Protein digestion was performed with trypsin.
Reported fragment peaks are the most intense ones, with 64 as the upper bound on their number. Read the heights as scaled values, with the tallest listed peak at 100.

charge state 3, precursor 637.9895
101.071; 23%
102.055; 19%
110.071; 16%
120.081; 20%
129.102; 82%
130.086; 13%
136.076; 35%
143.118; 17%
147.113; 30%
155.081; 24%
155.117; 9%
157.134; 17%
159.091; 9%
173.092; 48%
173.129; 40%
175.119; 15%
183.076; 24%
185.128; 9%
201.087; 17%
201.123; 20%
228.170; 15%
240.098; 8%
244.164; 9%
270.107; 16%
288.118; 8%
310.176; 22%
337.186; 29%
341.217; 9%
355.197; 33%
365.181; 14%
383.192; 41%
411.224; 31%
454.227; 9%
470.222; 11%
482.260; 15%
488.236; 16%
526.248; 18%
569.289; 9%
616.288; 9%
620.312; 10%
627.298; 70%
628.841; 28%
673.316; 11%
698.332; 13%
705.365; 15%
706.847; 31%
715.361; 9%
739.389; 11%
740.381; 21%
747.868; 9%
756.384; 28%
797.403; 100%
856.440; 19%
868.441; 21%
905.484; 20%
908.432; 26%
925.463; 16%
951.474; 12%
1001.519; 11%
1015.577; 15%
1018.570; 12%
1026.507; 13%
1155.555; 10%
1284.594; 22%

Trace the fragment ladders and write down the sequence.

The 3+ precursor ion, m/z 637.9895, has neutral mass 1910.947 Da.

The y ions, taken from the C-terminus, build up from water plus a proton (19.018):
y1 147.113: +128.095 = K
y2 310.176: +163.063 = Y
y3 411.224: +101.048 = T
y4 526.248: +115.024 = D
y5 627.298: +101.050 = T
y6 740.381: +113.083 = L/I
y7 797.403: +57.022 = G
y8 925.463: +128.060 = Q
y9 1026.507: +101.044 = T
y10 1155.555: +129.048 = E
y11 1284.594: +129.039 = E
Final y -> MH+: 627.36 = a gap (residues unknown)

Stepping through the b ions from the N-terminus, beginning from a proton (1.007):
b2 201.087: +200.080 = a gap, perhaps A + E
b3 288.118: +87.031 = S

From b 288.118, y 1284.594 and the neutral mass: 340.25 = a gap (residues unknown)

Reading, N- to C-terminus: <gap 200.080>S<gap 340.25>EETQGLTDTYK (unresolved stretches are given as masses). I and L are not distinguished.

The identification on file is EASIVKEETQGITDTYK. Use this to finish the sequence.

Gap 200.080 -> EA (200.080)
Gap 340.25 -> IVK (340.247)
Its calculated mass is 1910.947 Da, and the precursor gives 1910.947.

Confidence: 99%
Ions assigned: y1 147.113; y2 310.176; y3 411.224; y4 526.248; y5 627.298; y6 740.381; y7 797.403; y8 925.463; y9 1026.507; y10 1155.555; y11 1284.594; y12^2+ 706.847; y13^2+ 756.384; y15^2+ 856.440; b2 201.087; b3 288.118; y1-18 129.102; y1-17 130.086; y8-17 908.432; y8-18^2+ 454.227; y12-17^2+ 698.332; y13-17^2+ 747.868; b2-18 183.076; b3-18 270.107; b4-18 383.192; b5-18 482.260; b8-18 868.441; a1 102.055; a2 173.092; internal SI-28 173.129; internal SI 201.123; internal VK 228.170; internal KEET 488.236; imm. Q 101.071; imm. Y 136.076